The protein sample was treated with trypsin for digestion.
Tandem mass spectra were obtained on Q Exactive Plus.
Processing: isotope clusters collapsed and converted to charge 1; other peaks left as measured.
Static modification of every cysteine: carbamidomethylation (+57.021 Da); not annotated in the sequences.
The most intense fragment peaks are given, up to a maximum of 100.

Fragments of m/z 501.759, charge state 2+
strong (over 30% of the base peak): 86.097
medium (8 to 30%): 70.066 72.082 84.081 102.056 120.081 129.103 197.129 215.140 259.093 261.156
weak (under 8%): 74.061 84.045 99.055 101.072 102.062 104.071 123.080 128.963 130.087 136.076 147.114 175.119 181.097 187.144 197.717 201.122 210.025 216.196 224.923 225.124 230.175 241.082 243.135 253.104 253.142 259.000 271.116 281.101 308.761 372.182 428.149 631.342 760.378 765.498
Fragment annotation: no ion series assigned
Suggested sequence: not identified